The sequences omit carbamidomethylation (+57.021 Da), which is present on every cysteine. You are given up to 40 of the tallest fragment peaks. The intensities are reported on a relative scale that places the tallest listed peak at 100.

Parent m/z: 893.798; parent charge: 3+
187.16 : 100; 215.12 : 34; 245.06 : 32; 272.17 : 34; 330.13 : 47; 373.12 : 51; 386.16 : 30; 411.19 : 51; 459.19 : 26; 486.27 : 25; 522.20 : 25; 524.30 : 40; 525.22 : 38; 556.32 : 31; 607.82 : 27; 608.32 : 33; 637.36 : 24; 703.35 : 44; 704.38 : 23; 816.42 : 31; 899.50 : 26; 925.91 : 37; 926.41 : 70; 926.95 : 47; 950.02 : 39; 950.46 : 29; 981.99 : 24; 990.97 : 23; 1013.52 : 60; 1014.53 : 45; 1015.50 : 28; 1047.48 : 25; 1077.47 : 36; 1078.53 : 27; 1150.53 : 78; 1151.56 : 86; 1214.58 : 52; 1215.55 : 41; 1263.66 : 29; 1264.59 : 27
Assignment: TLDEQIEPALELLHNM[Oxidation]IFAVNPR
Certainty: 0.99
Theoretical neutral mass: 2678.3738 Da
Bonds covered: 15 of 22
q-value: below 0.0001
From protein: Peptidase M16C associated (Tery_1179, Q116N7)
Species: Trichodesmium erythraeum
Peak annotations:
  187.16 a2
  215.12 b2
  272.17 y2
  330.13 b3
  386.16 y3
  459.19 b4
  524.30 y13+++
  556.32 y5
  607.82 y10++
  703.35 y6
  704.38 y6 iso1
  816.42 y7
  925.91 y16++
  926.41 b8
  981.99 y17-NH3++ or y17-H2O++
  990.97 y17++
  1047.48 y18++
  1077.47 y9
  1078.53 y9 iso1
  1214.58 y10
  1215.55 y10 iso1

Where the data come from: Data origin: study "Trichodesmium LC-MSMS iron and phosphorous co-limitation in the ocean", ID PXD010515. This sample is of Trichodesmium erythraeum IMS101 origin. Proteins extracted, embedded in polyacrylamide tube gel, reduced, alkylated, trypsin digested, peptides extracted; label-free LC-MS/MS on Orbitrap Fusion. The sample: strain: IMS101. The enzyme used for digestion was trypsin. The data come from Orbitrap Fusion. Fragment m/z values are accurate only to about 0.5.